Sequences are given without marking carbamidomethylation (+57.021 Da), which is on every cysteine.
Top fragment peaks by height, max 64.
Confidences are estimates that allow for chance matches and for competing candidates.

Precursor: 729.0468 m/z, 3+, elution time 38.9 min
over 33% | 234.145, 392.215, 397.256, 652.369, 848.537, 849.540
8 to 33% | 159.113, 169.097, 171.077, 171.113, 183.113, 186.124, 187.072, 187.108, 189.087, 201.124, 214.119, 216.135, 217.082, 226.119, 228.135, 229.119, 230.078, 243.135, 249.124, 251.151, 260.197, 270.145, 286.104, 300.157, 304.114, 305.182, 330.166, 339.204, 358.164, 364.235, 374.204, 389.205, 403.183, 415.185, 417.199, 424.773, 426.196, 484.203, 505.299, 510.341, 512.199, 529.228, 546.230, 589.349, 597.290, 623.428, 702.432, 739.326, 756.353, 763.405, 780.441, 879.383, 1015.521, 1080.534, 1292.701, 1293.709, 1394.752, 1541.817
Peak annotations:
| m/z | ion |
|---|---|
| 159.113 | a2 |
| 169.097 | b2-H2O |
| 187.108 | b2 |
| 260.197 | y2 |
| 270.145 | b3-H2O |
| 286.104 | internal STD-H2O |
| 304.114 | internal STD |
| 330.166 | internal TDI |
| 339.204 | internal PQI |
| 358.164 | internal DIE |
| 364.235 | internal ILH |
| 397.256 | y3 |
| 403.183 | b4 |
| 417.199 | internal STDI |
| 424.773 | y7^2 |
| 510.341 | y4 |
| 589.349 | internal PQILH |
| 623.428 | y5 |
| 702.432 | internal PQILHL |
| 848.537 | y7 |
| 849.540 | y7+i |
| 1292.701 | y11 |
Ranking: {"VSTDIEFTSDNQPQILHLK": "90%"}
Formula: C96H153N25O33
Theoretical neutral mass: 2184.1063 Da
Mass error: +5.6 ppm
Share of listed intensity explained: 39%
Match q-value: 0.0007
Neutral mass: 2184.119 Da
Residues the ladder does not order: V1-S2, T3-D4, I5-T8, S9-Q12, P13-Q14, L18-K19

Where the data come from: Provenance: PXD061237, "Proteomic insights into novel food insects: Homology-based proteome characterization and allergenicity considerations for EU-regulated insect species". Sample conditions: material: dried whole insect powder. The sample was digested using trypsin. The instrument in this experiment was Q Exactive HF.